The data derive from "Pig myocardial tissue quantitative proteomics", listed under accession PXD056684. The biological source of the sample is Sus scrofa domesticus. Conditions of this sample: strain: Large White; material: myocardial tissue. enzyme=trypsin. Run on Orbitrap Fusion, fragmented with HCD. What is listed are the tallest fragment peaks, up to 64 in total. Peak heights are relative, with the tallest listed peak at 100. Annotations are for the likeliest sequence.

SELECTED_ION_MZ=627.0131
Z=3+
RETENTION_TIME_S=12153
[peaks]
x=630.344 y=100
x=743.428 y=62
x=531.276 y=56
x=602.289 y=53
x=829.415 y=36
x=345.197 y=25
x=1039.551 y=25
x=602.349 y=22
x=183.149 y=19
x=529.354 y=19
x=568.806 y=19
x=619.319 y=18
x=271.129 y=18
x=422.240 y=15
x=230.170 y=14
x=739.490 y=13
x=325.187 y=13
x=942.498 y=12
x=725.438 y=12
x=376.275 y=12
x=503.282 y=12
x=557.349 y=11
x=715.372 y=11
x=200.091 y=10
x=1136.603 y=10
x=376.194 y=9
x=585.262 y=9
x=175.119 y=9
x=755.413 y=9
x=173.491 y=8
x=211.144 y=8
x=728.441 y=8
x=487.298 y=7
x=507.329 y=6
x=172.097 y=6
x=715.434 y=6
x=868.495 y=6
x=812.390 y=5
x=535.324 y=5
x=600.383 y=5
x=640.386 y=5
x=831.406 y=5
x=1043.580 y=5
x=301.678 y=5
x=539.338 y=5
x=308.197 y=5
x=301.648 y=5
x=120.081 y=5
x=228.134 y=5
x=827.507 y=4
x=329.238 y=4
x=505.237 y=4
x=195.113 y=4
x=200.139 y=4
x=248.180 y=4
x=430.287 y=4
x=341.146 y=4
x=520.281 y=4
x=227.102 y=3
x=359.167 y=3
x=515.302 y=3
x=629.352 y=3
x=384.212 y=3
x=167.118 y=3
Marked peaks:
175.119 → y1
376.194 → y3
505.237 → y4
602.289 → y5
301.648 → y5^2
715.372 → y6
829.415 → y7
942.498 → y8
1039.551 → y9
520.281 → y9^2
1136.603 → y10
568.806 → y10^2
345.197 → b1
531.276 → b2
630.344 → b3
743.428 → b4
359.167 → y3-NH3
585.262 → y5-NH3
812.390 → y7-NH3
503.282 → a2
602.349 → a3
715.434 → a4
167.118 → internal PP-CO
183.149 → internal IP-CO
195.113 → internal PP
200.139 → internal IN-CO
211.144 → internal IP
227.102 → internal PE
228.134 → internal IN
308.197 → internal IPP
325.187 → internal PIN
341.146 → internal PEN
422.240 → internal PPIN
535.324 → internal PPINL
230.170 → tag ion
ID: (tmt)-DWVIPPINLPENSR (99%)
Calculated monoisotopic mass: 1878.0202 Da
Mass error: -1.5 ppm
Explained intensity: 73%
Cleavages seen: 12 of 13
Precursor neutral mass: 1878.017 Da